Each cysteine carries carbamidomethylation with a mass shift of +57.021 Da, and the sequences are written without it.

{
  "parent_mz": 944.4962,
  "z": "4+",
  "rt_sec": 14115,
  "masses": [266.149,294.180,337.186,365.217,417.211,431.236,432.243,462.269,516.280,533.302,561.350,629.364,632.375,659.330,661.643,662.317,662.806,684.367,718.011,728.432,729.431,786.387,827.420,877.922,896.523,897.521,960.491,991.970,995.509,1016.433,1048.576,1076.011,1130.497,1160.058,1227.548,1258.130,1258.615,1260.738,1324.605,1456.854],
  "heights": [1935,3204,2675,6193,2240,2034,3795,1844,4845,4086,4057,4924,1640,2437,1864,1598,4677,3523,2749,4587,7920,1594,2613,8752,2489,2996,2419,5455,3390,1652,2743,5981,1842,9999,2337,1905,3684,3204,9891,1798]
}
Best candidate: IVPTAFVPAPPVAPVPAPAPMPPVHPPPPMEDEPTSK
Posterior probability: 90%
Competing matches: n/a
Modifications: none
Cleavages seen: 12 of 36
Organism: Homo sapiens
Precursor neutral mass: 3773.956 Da
Peak identities:
- y22++, 1160.058
- y12, 1324.605
- y16++, 877.922
- internal VPAP, 365.217
- y20++, 1076.011
- y18++, 991.970
- b6, 629.364
- internal PTAFV, 516.280
- y12++, 662.806
- b7, 728.432
- y4, 432.243
- internal PPV, 294.180
- b13, 1260.738
- internal PAPA, 337.186
- b9, 896.523
- internal PMPPVH, 659.330
- y28+++, 960.491
- y11, 1227.548
- internal PTAF, 417.211
- internal PPVH, 431.236
- internal PAP, 266.149
- y24++, 1258.130
- y18+++, 661.643
- internal PAPPV, 462.269
- y10, 1130.497
- b15, 1456.854

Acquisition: The sample comes from Homo sapiens. Sample conditions: strain: K562; treatment: none (nuclear proteome); extract: nuclear extract, FASP digest; method: label-free, SAX fractionation; fraction: SAX pH 8. Fragmented using HCD.